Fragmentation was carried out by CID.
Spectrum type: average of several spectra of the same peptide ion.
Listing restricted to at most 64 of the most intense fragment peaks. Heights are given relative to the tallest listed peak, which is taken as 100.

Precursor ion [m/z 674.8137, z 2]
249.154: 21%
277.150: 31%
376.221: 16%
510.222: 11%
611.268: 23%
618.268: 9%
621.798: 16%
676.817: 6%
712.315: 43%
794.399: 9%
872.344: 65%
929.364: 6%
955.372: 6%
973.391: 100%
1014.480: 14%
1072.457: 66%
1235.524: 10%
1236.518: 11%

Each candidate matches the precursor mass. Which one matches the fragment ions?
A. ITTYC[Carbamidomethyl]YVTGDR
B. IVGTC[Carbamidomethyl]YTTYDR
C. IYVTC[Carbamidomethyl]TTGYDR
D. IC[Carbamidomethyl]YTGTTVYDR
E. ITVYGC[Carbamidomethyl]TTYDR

Answer: C, IYVTC[Carbamidomethyl]TTGYDR. Matching the b and y ions to the spectrum gives 2 for A, 2 for B, 10 for C, 2 for D and 3 for E.

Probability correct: 99%
Assigned peaks:
249.154  a_2
277.150  b_2
376.221  b_3
510.222  y_4
611.268  y_5
618.268  y_10^2
712.315  y_6
872.344  y_7
955.372  y_8-18
973.391  y_8
1072.457  y_9
1235.524  y_10
1236.518  y_10+i